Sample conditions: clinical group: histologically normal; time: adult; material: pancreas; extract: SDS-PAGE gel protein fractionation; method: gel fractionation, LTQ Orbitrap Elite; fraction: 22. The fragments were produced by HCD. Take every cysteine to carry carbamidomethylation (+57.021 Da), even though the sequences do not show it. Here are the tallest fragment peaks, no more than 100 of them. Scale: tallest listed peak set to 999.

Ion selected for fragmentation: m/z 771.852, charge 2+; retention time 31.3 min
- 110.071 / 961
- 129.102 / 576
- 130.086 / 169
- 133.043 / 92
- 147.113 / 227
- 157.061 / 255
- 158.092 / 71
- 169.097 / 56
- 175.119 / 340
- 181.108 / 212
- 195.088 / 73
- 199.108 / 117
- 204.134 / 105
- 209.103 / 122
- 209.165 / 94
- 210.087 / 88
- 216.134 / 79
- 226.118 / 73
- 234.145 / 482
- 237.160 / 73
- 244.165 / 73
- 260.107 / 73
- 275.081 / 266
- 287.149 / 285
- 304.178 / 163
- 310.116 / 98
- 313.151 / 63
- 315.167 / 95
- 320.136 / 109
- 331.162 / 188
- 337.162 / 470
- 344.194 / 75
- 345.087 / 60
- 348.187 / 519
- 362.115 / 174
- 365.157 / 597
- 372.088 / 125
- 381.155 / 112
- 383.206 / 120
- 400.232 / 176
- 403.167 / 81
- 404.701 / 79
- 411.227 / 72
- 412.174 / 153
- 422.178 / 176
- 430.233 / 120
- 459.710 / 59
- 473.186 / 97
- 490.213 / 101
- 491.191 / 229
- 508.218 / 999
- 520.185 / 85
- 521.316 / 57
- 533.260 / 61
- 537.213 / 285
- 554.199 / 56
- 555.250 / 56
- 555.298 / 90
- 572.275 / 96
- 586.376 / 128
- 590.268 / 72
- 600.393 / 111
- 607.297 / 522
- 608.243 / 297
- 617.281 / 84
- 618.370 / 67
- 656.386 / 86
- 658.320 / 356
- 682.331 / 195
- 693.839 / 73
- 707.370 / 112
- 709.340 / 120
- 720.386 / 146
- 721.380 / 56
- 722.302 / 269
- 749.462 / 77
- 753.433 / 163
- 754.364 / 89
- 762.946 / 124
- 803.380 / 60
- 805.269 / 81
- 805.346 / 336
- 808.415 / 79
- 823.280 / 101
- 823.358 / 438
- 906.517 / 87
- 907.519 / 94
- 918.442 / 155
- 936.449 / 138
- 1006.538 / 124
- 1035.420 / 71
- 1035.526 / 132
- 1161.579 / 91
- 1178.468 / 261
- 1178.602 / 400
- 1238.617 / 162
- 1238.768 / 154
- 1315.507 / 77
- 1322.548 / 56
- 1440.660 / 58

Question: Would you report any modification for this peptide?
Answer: Yes, as follows: acetylation on the N-terminus.

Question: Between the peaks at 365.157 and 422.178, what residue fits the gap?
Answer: Observed 57.021, residue mass 57.021, matched to glycine (G).

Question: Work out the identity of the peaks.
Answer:
508.218,y4
110.071,imm(H)
365.157,b3
129.102,y1-H2O
348.187,y3
234.145,y2
337.162,a3
608.243,b6
275.081,internal CN
157.061,b1
491.191,y4-NH3
147.113,y1
181.108,internal AH-CO
331.162,y3-NH3
422.178,b4
362.115,internal CNS
130.086,y1-NH3
918.442,y8-NH3
412.174,b8++
209.103,internal AH
381.155,internal AHGD
310.116,internal HGD
133.043,imm(C(cam))
210.087,b2-H2O
403.167,b8-H2O++
216.134,y2-H2O
195.088,internal HG
260.107,internal VC
459.710,b9-H2O++

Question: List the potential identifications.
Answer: [Acetyl]-NAHGDANTIVCNSK (99%)